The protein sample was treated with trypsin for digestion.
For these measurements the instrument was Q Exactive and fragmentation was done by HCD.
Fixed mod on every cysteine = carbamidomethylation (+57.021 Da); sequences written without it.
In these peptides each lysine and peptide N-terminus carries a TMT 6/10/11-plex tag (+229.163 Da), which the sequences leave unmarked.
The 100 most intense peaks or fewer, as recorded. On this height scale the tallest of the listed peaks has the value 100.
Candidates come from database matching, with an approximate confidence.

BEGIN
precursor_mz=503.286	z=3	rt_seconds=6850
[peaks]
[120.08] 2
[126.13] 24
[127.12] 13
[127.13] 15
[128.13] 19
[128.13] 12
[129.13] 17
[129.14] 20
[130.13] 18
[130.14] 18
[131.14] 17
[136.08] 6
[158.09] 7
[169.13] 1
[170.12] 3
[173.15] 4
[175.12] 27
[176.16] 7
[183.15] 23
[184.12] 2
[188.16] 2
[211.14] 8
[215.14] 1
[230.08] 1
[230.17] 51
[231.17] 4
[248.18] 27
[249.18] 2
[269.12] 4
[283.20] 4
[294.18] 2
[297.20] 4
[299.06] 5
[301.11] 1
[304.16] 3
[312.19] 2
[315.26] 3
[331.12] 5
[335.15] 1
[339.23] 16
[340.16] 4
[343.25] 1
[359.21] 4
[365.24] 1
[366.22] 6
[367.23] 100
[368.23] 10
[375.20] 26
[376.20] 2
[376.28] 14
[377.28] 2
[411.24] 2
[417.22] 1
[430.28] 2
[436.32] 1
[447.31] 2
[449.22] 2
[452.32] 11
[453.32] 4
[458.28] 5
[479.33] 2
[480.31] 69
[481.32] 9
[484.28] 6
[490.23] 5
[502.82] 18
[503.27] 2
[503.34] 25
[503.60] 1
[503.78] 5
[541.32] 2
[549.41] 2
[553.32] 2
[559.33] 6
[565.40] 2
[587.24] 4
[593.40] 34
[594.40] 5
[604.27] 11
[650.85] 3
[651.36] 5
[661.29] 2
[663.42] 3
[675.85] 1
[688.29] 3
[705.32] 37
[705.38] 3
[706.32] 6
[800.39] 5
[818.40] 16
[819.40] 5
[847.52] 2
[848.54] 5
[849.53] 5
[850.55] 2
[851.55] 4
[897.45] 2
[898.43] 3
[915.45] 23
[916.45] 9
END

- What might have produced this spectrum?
  1. HILPLTNDAER, 0.99

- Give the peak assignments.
  b1 (367.23), b2 (480.31), intact tag (230.17), y6 (705.32), b3 (593.40), y1 (175.12), y3 (375.20), reporter (126.13), y8 (915.45), internal LP-CO (183.15), reporter (129.14), reporter (128.13), reporter (130.14), reporter (130.13), reporter (129.13), reporter (131.14), a1 (339.23), y7 (818.40), reporter (127.13), reporter (127.12), reporter (128.13), y5 (604.27), a2 (452.32), b1 isotope (368.23), b2 isotope (481.32), y8 isotope (916.45), internal LP (211.14), y1-NH3 (158.09), y6 isotope (706.32), y4 (490.23), y7-H2O (800.39), y7 isotope (819.40), internal TND (331.12), b3 isotope (594.40), a2 isotope (453.32), y5-NH3 (587.24), b3++ (297.20), intact tag isotope (231.17), y2 (304.16), y6-NH3 (688.29), y8-NH3 (898.43), y8-H2O (897.45), a3 (565.40), b1++ (184.12), y3 isotope (376.20), internal PLT-H2O (294.18), y8-H2O++ (449.22), internal PLT (312.19), internal NDA (301.11), internal LT (215.14), internal ND (230.08)